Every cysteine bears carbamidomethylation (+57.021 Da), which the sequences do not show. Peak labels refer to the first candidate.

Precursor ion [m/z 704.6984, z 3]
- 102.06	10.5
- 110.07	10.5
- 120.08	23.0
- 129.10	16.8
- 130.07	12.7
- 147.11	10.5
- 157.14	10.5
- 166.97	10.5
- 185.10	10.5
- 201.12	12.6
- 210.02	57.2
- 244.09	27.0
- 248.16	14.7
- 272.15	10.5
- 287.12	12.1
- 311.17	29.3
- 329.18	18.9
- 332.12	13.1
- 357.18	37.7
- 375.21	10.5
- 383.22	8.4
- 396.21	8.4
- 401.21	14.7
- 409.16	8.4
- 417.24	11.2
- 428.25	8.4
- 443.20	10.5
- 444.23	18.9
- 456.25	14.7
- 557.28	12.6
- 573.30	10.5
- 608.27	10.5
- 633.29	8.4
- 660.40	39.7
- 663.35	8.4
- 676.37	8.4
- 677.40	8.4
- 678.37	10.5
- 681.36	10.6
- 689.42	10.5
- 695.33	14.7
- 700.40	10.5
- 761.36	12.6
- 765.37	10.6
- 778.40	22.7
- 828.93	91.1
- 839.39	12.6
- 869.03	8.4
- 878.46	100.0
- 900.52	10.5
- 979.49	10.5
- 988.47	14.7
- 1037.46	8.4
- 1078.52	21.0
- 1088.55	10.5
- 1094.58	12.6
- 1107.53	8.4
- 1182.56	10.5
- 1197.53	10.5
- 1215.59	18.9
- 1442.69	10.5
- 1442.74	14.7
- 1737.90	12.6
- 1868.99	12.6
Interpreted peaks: y2 +TK = 248.16, y10 = 1078.52, y11 +H = 1215.59, y14 +GGL = 1442.69, y15²⁺ +I = 778.40, y16²⁺ +T = 828.93, y17²⁺ +V = 878.46, y18 +I = 1868.99, b3 +GDA = 244.09, b4 +I = 357.18, b5 +V = 456.25, y1-H2O = 129.10, y17-H2O = 1737.90, a4 = 329.18, a5 = 428.25, imm H = 110.07
Top candidate: GDAIVTIGGLHGTIESVDETK
Reliability: 90%
PTMs: none; Chemical formula: C90H150N24O34; Monoisotopic mass: 2111.0746 Da; Mass error: -0.6 ppm; Precursor neutral mass: 2111.073 Da; Residues whose order the peaks leave open: G1-A3, G8-L10, G12-E19, T20-K21

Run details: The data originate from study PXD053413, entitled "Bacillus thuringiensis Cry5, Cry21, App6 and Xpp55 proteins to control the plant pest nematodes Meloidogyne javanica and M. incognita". The sample comes from Bacillus thuringiensis. Protease: trypsin. The spectra were recorded on TripleTOF 6600.